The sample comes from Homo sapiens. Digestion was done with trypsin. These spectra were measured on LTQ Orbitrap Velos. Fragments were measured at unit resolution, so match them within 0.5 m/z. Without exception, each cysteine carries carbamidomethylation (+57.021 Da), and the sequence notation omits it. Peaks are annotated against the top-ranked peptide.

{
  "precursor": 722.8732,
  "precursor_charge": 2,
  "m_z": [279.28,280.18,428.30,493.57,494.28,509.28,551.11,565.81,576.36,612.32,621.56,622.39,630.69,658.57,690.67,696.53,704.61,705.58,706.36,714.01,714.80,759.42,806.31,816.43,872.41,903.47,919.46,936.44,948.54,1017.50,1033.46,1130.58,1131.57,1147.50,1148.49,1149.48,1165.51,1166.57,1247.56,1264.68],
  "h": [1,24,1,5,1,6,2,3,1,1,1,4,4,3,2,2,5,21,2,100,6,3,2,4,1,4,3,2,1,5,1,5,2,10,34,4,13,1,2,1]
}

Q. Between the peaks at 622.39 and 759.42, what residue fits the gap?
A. Delta = 137.03; match: histidine (H) (residue mass 137.06).

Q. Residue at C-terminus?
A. Arginine, written R.

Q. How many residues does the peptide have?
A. Number of residues: 12.

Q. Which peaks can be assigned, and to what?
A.
y2: 280.18
y4: 509.28
y5: 622.39
y6: 759.42
y7: 816.43
y8: 903.47
y9: 1017.50
y10: 1130.58
y10++: 565.81
b8: 936.44
b10: 1165.51
b11: 1264.68
b7-NH3: 806.31
b8-NH3: 919.46
b9-NH3: 1033.46
b10-H2O: 1147.50
b10-NH3: 1148.49
b11-NH3: 1247.56
p-H2O++: 714.01
y10 isotope: 1131.57
b10-NH3 isotope: 1149.48
b10 isotope: 1166.57

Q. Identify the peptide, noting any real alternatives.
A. QWLNSGHINDVR[+6.0201], 99%

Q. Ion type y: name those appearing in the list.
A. y2, y4, y5, y6, y7, y8, y9 and y10.

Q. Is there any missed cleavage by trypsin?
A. None were missed.

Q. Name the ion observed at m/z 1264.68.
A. m/z 1264.68 corresponds to b11, i.e. the first 11 residues (QWLNSGHINDV), charge 1+.

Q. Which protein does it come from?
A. Protein phosphatase 1 regulatory subunit 12A (PPP1R12A, O14974), residues 183 to 194.